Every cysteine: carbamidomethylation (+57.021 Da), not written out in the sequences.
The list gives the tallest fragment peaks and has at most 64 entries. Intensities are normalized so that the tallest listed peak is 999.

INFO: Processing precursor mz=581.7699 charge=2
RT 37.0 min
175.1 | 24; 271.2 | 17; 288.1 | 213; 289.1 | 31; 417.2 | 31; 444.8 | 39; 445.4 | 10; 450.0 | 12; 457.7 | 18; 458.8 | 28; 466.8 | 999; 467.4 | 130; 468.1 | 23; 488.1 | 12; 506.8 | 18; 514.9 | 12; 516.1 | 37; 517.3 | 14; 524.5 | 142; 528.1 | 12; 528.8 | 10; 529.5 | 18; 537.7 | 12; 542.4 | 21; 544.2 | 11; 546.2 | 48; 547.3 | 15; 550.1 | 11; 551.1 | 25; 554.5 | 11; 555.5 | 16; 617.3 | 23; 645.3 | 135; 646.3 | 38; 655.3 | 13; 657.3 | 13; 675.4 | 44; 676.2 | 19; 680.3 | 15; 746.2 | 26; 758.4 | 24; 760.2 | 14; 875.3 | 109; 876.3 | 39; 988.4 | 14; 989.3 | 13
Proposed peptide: DDTREEELR (prob. 0.99)
Monoisotopic mass: 1161.5262 Da
Mass error: -0.8 ppm
Matched intensity: 68%
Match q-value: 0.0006
From protein: Eukaryotic translation initiation factor 3 subunit G (tif35, P78795)
Order not fixed by the main ion series: T3-R4
Peak labels: 466.8 y7 2+, 288.1 y2, 524.5 y8 2+, 875.3 b7, 546.2 y4, 675.4 y5, 876.3 b7 isotope, 417.2 y3, 746.2 b6, 175.1 y1, 617.3 b5, 676.2 y5 isotope, 547.3 y4 isotope, 988.4 b8

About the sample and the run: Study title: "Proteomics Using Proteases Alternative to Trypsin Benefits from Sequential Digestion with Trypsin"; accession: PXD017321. Material from Schizosaccharomyces pombe OY26 was analysed. Recorded for this sample: strain: oy26; material: whole cell lysate; extract: in-gel digest with AspN. Digestion: Asp-N. Precursors were fragmented using CID; instrument: LTQ Orbitrap Elite. The fragment scans are low resolution (about ±0.5 m/z).